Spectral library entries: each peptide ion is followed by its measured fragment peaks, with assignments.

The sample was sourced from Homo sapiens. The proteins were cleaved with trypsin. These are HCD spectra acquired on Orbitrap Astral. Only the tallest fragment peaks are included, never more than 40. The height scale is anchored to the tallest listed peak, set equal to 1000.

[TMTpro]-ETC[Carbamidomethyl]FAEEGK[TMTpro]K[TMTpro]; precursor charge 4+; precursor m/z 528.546
120.080=1000 "Imm-F"
695.337=710 "b3"
402.890=593
599.864=500 "y5²⁺"
568.316=493
451.322=469 "y1"
379.208=428
535.347=389 "y4²⁺"
671.390=377
360.200=334
660.372=333
537.665=319
842.408=313 "b4"
470.762=280
305.214=252 "tag ion"
393.557=251
604.322=236
646.373=232
609.156=229
590.875=209
714.428=202
603.828=201
434.255=198 "b1"
484.777=198
619.373=190 "internal EGK[TMTpro]"
487.786=188
388.288=187
243.134=187
535.306=172 "b2"
350.871=171
794.419=165
764.425=161
470.923=156
230.169=155
388.726=154
369.888=146
552.366=143
667.342=143 "a3"
633.843=141
413.213=139
Estimated confidence: 99%

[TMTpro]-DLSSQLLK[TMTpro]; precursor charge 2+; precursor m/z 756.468
451.320=1000 "y1"
420.241=983 "b1"
835.448=728 "b5"
948.531=707 "b6"
564.404=567 "y2"
1351.793=435
1061.616=413 "b7"
533.326=398 "b2"
677.490=385 "y3"
230.170=382
1356.812=381
620.359=370 "b3"
1355.811=346
305.214=275 "tag ion"
1350.801=262
1354.807=261
817.436=223 "b5-H2O"
707.388=218 "b4"
233.180=216
979.613=212 "y6"
807.452=206 "a5"
892.579=176 "y5"
1092.697=151 "y7"
724.416=137
689.381=135 "b4-H2O"
805.546=135 "y4"
920.537=127 "a6"
1349.801=111
388.286=110
505.329=108 "a2"
232.177=107
1207.720=101
788.521=100 "y4-NH3"
1333.774=95
1033.621=85 "a7"
747.464=84 "prec-H2O²⁺"
1282.770=81
1079.627=76
904.541=75
416.213=69 "internal LSSQ"
Estimated confidence: 99%

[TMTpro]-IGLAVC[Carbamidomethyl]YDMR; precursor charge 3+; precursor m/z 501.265
306.159=1000 "y2"
588.402=926 "b3"
535.304=806
659.438=762 "b4"
744.276=640 "y5"
475.321=512 "b2"
418.300=448 "b1"
648.388=415
762.432=366
434.256=289
933.746=284
517.292=261
584.250=228 "y4"
843.350=227 "y6"
175.119=210 "y1"
928.531=185
305.215=181 "tag ion"
631.445=156 "a4"
390.305=151 "a1"
136.076=149 "Imm-Y"
919.849=143
421.184=123 "y3"
451.323=122
758.506=115 "b5"
404.284=114
499.282=114
120.081=111
296.105=110 "internal C[Carbamidomethyl]Y-CO"
324.101=106 "internal C[Carbamidomethyl]Y"
461.847=96
665.410=95
279.082=94
243.082=93
812.078=93
606.654=87
238.119=85
934.198=82
288.147=82 "y2-H2O"
723.400=82
1034.963=80
Estimated confidence: 99%

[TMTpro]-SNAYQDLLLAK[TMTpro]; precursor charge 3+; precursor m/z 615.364
577.326=1000 "b3"
288.202=908
740.390=886 "b4"
522.355=870 "y2"
451.319=866 "y1"
983.476=735 "b6"
136.075=720 "Imm-Y"
635.440=571 "y3"
244.093=364 "internal QD"
433.308=269 "y1-H2O"
305.214=242 "tag ion"
183.149=237
492.240=204
747.473=203
602.881=197
366.750=190
732.503=167
538.309=155
407.156=155 "internal YQD"
376.250=142
506.294=142 "b2"
546.394=141
370.698=139
229.119=134 "internal DL"
821.648=120
175.119=119
761.961=113
271.175=111
211.143=108
120.080=104
159.092=104
864.433=103
517.365=102
292.129=101 "internal YQ"
965.995=98
548.783=98
388.288=97
538.354=96
1209.653=95 "b8"
905.535=94
Estimated confidence: 99%